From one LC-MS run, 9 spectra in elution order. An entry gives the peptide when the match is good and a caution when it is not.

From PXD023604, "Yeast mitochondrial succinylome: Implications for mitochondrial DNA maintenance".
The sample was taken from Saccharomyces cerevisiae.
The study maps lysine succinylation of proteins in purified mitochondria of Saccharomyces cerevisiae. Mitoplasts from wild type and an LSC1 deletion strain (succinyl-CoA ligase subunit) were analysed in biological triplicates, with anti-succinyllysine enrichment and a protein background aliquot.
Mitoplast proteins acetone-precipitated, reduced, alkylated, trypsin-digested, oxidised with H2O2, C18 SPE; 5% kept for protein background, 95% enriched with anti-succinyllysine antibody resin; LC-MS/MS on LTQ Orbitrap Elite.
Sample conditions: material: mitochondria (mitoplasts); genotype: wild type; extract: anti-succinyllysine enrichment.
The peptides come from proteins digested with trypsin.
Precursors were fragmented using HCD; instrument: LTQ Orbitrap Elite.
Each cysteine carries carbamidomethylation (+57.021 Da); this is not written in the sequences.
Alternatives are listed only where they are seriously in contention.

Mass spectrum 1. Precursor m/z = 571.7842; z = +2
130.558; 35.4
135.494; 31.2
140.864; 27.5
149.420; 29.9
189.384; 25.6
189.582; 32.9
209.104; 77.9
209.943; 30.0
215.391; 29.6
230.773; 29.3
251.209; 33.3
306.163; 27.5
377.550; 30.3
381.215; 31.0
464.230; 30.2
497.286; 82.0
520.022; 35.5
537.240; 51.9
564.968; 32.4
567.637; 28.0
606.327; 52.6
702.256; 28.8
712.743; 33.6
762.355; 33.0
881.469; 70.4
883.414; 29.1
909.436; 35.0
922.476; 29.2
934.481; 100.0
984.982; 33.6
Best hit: HAQEAPQFSK, 0.90
Fragment ions: 209.10 b2, 381.22 y3, 537.24 b5, 606.33 y5, 762.36 b7

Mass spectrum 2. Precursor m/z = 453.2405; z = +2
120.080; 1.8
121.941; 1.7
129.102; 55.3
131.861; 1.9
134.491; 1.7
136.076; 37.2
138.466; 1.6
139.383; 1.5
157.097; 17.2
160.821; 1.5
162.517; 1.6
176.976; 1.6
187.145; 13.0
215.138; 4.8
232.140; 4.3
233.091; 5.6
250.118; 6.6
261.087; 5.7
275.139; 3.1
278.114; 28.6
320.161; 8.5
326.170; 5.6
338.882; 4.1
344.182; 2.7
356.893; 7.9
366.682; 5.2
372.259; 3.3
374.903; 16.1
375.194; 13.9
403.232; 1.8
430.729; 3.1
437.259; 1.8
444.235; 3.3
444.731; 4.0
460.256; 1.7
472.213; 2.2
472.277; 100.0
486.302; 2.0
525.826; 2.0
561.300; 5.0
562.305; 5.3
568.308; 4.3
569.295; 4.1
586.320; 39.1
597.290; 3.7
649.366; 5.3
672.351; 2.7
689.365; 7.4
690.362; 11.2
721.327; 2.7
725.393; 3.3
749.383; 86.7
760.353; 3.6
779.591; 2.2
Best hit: GVYNPK[Succinyl]K, 0.80 / GVYNPKK[Succinyl], 0.05 / other, 0.15
Same sequence; the site is what is uncertain.
Fragment ions (first sequence): 129.10 a2, 136.08 Imm-Y, 157.10 b2, 250.12 int. YN-CO, 278.11 int. YN, 320.16 b3, 326.17 int. PK[Succinyl], 366.68 y5-NH3²⁺, 375.19 y5²⁺, 444.24 parent-H2O²⁺, 444.73 parent-NH3²⁺, 472.28 y3, 568.31 y4-H2O, 569.30 y4-NH3, 586.32 y4, 749.38 y5

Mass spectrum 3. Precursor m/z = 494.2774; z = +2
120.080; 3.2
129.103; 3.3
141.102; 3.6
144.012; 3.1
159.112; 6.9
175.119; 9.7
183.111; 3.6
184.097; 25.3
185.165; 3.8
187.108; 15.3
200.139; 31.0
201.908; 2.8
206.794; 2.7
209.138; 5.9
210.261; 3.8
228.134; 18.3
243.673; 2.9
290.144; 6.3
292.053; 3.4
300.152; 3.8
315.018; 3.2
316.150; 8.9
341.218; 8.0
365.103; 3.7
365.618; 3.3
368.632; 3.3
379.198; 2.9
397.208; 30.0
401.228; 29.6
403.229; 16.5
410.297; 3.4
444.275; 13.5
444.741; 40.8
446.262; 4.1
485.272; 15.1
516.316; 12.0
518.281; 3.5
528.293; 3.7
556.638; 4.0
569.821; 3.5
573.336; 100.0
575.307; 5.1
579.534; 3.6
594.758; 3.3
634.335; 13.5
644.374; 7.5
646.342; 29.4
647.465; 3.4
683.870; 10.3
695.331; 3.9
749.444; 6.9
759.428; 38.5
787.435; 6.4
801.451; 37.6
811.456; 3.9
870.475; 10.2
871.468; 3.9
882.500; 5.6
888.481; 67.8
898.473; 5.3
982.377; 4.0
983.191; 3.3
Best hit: VSK[Succinyl]GLLDR, 0.99
Fragment ions: 159.11 a2, 175.12 y1, 187.11 b2, 290.14 y2, 316.15 int. SK[Succinyl], 397.21 b3-H2O, 401.23 y6²⁺, 403.23 y3, 444.74 y7²⁺, 485.27 parent-H2O²⁺, 516.32 y4, 573.34 y5, 801.45 y6, 870.48 y7-H2O, 888.48 y7

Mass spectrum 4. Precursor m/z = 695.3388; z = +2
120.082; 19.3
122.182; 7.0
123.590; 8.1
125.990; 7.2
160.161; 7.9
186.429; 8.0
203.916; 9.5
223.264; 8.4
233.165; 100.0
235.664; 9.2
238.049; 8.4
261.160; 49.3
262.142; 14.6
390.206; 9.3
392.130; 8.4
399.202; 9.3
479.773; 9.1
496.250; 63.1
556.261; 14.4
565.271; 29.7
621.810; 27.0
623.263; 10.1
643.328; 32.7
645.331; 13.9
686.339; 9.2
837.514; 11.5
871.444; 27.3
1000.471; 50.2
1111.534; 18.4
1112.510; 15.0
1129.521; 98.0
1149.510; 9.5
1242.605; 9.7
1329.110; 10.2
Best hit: FLEEK[Succinyl]FPHDK, 0.99
Fragment ions: 120.08 Imm-F, 233.17 a2, 261.16 b2, 262.14 y2, 390.21 b3, 399.20 y3, 496.25 y4, 556.26 b8-NH3²⁺, 565.27 y8²⁺, 621.81 y9²⁺, 643.33 y5, 686.34 parent-H2O²⁺, 871.44 y6, 1000.47 y7, 1111.53 b8-NH3, 1112.51 y8-NH3, 1129.52 y8, 1242.61 y9

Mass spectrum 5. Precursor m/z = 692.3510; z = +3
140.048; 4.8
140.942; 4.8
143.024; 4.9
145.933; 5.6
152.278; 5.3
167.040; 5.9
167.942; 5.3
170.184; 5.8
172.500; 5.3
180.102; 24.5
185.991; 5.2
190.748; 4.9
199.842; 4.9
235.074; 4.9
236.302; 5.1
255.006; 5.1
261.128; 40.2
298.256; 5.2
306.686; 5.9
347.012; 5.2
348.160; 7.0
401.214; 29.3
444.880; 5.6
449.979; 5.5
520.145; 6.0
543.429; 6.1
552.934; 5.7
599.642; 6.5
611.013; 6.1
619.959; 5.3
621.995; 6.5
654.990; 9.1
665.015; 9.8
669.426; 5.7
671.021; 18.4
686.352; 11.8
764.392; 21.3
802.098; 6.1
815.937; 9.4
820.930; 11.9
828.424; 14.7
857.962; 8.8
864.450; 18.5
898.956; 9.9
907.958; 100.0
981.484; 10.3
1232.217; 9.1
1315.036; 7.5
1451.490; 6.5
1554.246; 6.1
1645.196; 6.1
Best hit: IM[Oxidation]SSIEK[Succinyl]AASLSPKDPER, 0.90
Fragment ions: 235.07 int. M[Oxidation]S, 261.13 b2, 348.16 b3, 401.21 y3, 671.02 parent-CH4SO³⁺, 686.35 parent-H2O³⁺, 764.39 y13²⁺, 820.93 y14²⁺, 828.42 y7, 864.45 y15²⁺, 898.96 y16-H2O²⁺, 907.96 y16²⁺, 981.48 y17²⁺

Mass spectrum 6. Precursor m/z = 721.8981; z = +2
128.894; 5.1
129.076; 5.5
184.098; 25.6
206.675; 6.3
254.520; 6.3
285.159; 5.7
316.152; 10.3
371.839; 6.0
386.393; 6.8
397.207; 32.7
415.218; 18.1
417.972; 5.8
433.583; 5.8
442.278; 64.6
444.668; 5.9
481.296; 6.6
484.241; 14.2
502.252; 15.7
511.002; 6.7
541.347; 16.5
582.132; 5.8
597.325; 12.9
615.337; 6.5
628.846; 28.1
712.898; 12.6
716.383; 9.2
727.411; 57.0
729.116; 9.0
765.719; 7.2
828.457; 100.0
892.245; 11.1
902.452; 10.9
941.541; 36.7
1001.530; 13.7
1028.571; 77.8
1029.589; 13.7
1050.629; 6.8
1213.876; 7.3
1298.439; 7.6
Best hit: VSK[Succinyl]SITGEVPGIR, 0.99
Fragment ions: 316.15 int. SK[Succinyl], 397.21 b3-H2O, 415.22 b3, 442.28 y4, 484.24 b4-H2O, 502.25 b4, 541.35 y5, 597.33 b5-H2O, 615.34 b5, 628.85 y11²⁺, 712.90 parent-H2O²⁺, 716.38 b6, 727.41 y7, 828.46 y8, 902.45 b8, 941.54 y9, 1028.57 y10

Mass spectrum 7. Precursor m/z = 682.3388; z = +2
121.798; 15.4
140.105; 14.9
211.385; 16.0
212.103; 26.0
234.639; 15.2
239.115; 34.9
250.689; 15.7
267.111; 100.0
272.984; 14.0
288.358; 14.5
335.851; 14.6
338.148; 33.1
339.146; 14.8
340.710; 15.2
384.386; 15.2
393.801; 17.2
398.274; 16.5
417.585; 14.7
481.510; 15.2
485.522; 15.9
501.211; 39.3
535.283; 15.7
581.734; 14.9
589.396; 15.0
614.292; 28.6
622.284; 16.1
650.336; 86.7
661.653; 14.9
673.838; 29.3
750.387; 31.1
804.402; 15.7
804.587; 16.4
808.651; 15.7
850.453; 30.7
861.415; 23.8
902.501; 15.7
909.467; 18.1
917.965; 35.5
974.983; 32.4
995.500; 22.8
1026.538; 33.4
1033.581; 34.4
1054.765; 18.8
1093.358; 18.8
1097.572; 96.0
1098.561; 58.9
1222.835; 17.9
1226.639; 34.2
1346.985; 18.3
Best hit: HEAYLSILM[Oxidation]DR, 0.90
Fragment ions: 239.12 a2, 267.11 b2, 338.15 b3, 501.21 b4, 614.29 b5, 750.39 y6, 1026.54 y8, 1033.58 y9-CH4SO, 1097.57 y9

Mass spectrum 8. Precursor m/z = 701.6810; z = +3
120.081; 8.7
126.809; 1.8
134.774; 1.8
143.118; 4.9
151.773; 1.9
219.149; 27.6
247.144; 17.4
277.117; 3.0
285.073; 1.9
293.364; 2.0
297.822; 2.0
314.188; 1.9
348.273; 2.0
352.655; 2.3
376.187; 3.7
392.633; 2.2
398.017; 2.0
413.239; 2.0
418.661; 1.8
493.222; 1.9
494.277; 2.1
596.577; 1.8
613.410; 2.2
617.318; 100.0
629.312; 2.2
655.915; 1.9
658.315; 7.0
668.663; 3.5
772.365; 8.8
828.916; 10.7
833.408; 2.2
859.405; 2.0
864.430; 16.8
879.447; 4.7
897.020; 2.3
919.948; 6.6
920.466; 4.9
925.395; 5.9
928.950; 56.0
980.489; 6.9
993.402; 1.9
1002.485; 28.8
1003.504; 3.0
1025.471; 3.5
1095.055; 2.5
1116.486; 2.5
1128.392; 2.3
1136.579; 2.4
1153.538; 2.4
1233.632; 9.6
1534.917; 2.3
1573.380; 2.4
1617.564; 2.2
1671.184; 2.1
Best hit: VFEALK[Succinyl]YKVENEDQYK, 0.90 / VFEALKYK[Succinyl]VENEDQYK, 0.05
Same sequence; the site is what is uncertain.
Fragment ions (first sequence): 120.08 Imm-F, 219.15 a2, 247.14 b2, 277.12 int. FE, 376.19 b3, 413.24 int. ALK[Succinyl], 658.32 y10²⁺, 668.66 y15³⁺, 772.37 y11²⁺, 828.92 y12²⁺, 833.41 b13²⁺, 864.43 y13²⁺, 919.95 y14-H2O²⁺, 925.40 y7, 928.95 y14²⁺, 1002.49 y15²⁺

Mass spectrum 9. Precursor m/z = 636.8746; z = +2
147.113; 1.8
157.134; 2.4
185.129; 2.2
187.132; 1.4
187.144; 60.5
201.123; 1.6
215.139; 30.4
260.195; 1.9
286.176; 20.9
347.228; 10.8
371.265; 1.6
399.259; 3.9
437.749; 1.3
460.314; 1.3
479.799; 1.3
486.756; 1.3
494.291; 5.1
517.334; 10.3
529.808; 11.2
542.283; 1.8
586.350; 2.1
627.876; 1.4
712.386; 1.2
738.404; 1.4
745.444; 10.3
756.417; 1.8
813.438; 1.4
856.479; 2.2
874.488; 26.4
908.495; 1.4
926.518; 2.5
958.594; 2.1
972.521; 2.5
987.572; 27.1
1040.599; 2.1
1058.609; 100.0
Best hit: TIALEK[Succinyl]GISLK, 0.99
Fragment ions: 147.11 y1, 157.13 int. IA-CO, 185.13 int. IA, 187.14 a2, 201.12 int. IS, 215.14 b2, 260.20 y2, 286.18 b3, 347.23 y3, 371.27 a4, 399.26 b4, 437.75 y7²⁺, 460.31 y4, 494.29 y8²⁺, 517.33 y5, 529.81 y9²⁺, 542.28 int. ALEK[Succinyl], 586.35 y10²⁺, 738.40 b6-H2O, 745.44 y6, 756.42 b6, 813.44 b7, 856.48 y7-H2O, 874.49 y7, 926.52 b8, 987.57 y8, 1040.60 y9-H2O, 1058.61 y9